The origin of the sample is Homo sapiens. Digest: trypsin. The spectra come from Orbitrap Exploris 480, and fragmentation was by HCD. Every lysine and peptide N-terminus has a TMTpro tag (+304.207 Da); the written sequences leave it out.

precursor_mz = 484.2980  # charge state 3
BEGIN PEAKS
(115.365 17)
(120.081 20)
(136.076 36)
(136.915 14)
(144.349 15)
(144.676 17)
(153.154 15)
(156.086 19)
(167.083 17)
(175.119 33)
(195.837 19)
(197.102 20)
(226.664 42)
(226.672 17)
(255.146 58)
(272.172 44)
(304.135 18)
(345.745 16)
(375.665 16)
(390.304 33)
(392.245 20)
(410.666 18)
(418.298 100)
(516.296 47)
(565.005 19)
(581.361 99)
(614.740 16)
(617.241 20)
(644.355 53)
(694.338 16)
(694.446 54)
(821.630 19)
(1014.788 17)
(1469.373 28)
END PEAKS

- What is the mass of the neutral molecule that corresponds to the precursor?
  1449.872 Da, which is the difference m/z − 1.00728 multiplied by 3.

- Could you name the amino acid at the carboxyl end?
  Arginine (R)

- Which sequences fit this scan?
  LYLIQMIPR
P(correct): 99%
Could also be: none

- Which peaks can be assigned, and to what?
  418.298 = b1+, 581.361 = b2+, 255.146 = y2-NH3+, 694.446 = b3+, 644.355 = y5+, 516.296 = y4+, 272.172 = y2+, 136.076 = imm. Y, 390.304 = a1+, 175.119 = y1+